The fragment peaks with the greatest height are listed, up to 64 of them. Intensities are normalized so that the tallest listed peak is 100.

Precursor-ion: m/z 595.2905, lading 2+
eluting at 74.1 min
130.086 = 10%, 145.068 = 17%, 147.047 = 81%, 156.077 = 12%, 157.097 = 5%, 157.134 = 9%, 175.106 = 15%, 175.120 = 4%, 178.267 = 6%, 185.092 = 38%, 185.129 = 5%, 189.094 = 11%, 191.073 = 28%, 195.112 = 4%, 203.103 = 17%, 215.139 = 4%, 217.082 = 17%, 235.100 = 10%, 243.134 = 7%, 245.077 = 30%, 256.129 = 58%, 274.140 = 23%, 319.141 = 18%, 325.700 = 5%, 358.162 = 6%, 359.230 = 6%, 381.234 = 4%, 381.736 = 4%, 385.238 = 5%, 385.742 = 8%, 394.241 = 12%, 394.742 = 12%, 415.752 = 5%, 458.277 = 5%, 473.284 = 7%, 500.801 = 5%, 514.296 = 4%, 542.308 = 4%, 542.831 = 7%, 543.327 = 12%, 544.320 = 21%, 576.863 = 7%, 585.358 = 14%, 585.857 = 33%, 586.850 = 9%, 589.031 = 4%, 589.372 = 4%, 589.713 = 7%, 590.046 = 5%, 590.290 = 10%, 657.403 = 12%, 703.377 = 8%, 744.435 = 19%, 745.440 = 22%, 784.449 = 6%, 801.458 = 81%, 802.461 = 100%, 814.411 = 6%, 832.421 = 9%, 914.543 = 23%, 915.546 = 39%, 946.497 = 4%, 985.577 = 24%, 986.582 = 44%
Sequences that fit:
* DEIELTGIYH	0.90
Mods: none; Molecular formula: C53H80N12O19; Precursor mass error: +0.2 ppm; Matched intensity: 11%; Protein match: DNA replication licensing factor MCM2 (MCM2, P49736); Protein positions: 410-419; Protein's organism: Homo sapiens; Neutral mass: 1188.566 Da; Order not fixed by the main ion series: D1-E2, T6-I8
What each peak is: b2 = 245.077, y2 = 319.141, a2 = 217.082, y1 = 156.077, y5 = 590.290, y7 = 832.421, y6 = 703.377, b3 = 358.162, y7-H2O = 814.411
Likely interfering peptide: TTALGSLANIAR (2+), giving y1 = 175.120, b2 = 203.103, b3 = 274.140, y4 = 473.284, y5 = 544.320, y6 = 657.403, y7 = 744.435, y8 = 801.458, y9 = 914.543, y10 = 985.577

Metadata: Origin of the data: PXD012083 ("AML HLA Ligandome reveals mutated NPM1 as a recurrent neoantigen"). Sample origin: Homo sapiens. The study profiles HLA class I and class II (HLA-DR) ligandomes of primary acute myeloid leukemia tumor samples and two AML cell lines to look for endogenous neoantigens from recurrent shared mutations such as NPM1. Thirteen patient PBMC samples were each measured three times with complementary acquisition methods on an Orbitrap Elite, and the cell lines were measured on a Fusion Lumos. Recorded for this sample: clinical group: acute myeloid leukemia; extract: HLA-bound peptides (immunoprecipitation). Proteolytic digestion was not part of the sample preparation. The method of fragmentation was HCD.